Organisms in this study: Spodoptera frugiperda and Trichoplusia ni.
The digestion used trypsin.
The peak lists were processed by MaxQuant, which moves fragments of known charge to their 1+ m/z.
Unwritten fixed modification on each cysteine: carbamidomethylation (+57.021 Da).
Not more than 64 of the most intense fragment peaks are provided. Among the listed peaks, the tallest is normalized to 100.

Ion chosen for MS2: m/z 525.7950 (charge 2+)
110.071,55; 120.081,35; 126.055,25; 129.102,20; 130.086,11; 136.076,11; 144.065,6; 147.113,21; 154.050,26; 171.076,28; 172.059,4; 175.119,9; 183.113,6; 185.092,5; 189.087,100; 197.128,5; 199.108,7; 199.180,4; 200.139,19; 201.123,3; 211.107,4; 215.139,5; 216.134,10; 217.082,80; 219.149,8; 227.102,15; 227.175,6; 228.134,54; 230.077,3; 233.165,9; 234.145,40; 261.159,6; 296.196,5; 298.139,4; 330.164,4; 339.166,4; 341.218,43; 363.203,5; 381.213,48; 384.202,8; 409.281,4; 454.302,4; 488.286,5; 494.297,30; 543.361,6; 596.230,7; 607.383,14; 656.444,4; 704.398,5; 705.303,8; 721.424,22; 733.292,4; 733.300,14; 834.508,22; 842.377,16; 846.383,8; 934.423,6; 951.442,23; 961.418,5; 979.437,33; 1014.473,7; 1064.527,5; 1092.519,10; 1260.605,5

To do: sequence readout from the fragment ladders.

Given a precursor m/z of 525.7950 and a charge of 2+, the neutral mass equals 1049.575 Da.

y series, reading in from the C-terminus, initial value water plus a proton (19.018):
y1 147.113: +128.095 = K
y2 234.145: +87.032 = S
y3 381.213: +147.068 = F
y4 494.297: +113.084 = L/I
y5 607.383: +113.086 = L/I
y6 721.424: +114.041 = N
y7 834.508: +113.084 = L/I
From the last y ion up to MH+: 216.07 = a mass that would fit D + T, or E + S

b ions in order from the N-terminus, measured from a proton (1.007):
b2 217.082: +216.075 = a mass that would fit D + T, or E + S
b3 330.164: +113.082 = L/I

Sequence with mass gaps: (216.075 Da)LNLLFSK. Leu and Ile weigh the same, so both are written L.

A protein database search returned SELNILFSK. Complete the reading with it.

Gap 216.075 -> SE (216.075)
Total: 1049.576 Da calculated, 1049.575 Da from the precursor.

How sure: 99%
Peak assignments:
mz,ion
120.081,imm. F
129.102,y1-H2O
130.086,y1-NH3
147.113,y1
189.087,a2
199.180,int IL-CO
200.139,int LN-CO
216.134,y2-H2O
217.082,b2
227.175,int IL
228.134,int LN
233.165,int LF-CO
234.145,y2
261.159,int LF
330.164,b3
341.218,int LNI
363.203,y3-H2O
381.213,y3
454.302,int LNIL
488.286,int NILF
494.297,y4
607.383,y5
704.398,y6-NH3
721.424,y6
834.508,y7